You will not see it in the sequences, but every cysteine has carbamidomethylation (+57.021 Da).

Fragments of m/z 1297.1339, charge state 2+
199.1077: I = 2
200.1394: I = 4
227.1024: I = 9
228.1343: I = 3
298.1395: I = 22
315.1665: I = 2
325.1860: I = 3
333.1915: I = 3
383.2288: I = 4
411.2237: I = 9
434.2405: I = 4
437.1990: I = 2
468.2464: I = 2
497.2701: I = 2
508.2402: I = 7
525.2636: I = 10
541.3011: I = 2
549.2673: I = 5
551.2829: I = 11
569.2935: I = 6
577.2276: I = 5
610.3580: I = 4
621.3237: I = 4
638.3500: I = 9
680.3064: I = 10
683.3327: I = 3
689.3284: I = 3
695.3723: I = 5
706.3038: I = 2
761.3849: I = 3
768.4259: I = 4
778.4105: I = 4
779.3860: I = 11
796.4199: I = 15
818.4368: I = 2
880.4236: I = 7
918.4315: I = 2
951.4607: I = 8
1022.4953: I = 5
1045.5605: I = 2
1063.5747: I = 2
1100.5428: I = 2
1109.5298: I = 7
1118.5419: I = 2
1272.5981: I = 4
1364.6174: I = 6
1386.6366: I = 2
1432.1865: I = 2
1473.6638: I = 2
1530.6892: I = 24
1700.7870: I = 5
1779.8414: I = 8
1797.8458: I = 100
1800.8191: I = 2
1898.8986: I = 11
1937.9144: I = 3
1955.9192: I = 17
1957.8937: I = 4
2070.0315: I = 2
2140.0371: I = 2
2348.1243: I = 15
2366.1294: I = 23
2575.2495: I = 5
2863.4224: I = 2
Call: NLPEALGTPGIGSNYSAATVMDTWK - 99%
Elemental formula: C114H177N29O38S | Calculated monoisotopic mass: 2592.2530 Da | Precursor mass error: +0.1 ppm
What each peak is: 333.1915 = y2, 434.2405 = y3, 549.2673 = y4, 680.3064 = y5, 880.4236 = y7, 951.4607 = y8, 1022.4953 = y9, 1109.5298 = y10, 1272.5981 = y11, 1386.6366 = y12, 1473.6638 = y13, 1530.6892 = y14, 1700.7870 = y16, 1797.8458 = y17, 1898.8986 = y18, 1955.9192 = y19, 2140.0371 = y21, 2366.1294 = y23, 228.1343 = b2, 325.1860 = b3, 525.2636 = b5, 638.3500 = b6, 695.3723 = b7, 796.4199 = b8, 1063.5747 = b11, 1779.8414 = y17-H2O, 1937.9144 = y19-H2O, 2348.1243 = y23-H2O, 437.1990 = b4-NH3, 508.2402 = b5-NH3, 621.3237 = b6-NH3, 778.4105 = b8-H2O, 1045.5605 = b11-H2O, 200.1394 = a2, 497.2701 = a5, 610.3580 = a6, 768.4259 = a8, 199.1077 = internal-TP, 227.1024 = internal-PE, 298.1395 = internal-PEA, 315.1665 = internal-GIGS, 411.2237 = internal-LPEA, 468.2464 = internal-PEALG, 569.2935 = internal-PEALGT

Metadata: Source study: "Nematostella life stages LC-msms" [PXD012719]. Species sampled: Nematostella vectensis. The proteins were cleaved with trypsin. Acquisition instrument: Q Exactive. Peaks come from MaxQuant's processed lists, in which most multiply charged fragments are given as 1+.